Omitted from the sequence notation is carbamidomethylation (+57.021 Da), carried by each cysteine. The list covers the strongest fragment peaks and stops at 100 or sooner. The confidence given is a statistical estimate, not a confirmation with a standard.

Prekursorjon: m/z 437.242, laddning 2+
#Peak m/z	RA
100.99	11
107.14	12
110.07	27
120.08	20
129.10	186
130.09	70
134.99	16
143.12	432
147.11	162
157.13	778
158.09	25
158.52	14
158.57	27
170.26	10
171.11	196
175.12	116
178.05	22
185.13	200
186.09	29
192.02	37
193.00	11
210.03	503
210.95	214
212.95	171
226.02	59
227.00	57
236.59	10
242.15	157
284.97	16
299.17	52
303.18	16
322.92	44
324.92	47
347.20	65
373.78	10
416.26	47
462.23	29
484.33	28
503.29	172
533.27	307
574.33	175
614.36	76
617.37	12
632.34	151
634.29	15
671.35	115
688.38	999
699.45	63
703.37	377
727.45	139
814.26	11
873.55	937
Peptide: GIAVADTAR - firm
Mods: none
Backbone bonds with an ion: 6 of 8
Protein match: HTH-type transcriptional regulator YhaJ (yhaJ, P67661)
Location: 199-207
Protein's organism: Escherichia coli
Peak annotations: 143.12 (a2); 158.09 (y1-NH3); 171.11 (b2); 175.12 (y1); 242.15 (b3); 347.20 (y3); 462.23 (y4); 533.27 (y5); 632.34 (y6); 703.37 (y7)

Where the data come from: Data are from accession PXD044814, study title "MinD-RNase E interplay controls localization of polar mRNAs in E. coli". The sample was taken from Escherichia coli. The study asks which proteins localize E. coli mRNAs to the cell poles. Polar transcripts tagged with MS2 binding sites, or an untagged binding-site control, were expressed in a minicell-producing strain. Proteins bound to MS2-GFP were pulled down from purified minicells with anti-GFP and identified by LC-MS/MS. The digesting enzyme was trypsin. Which instrument? Q Exactive Plus. Processing: isotope clusters collapsed and converted to charge 1; other peaks left as measured.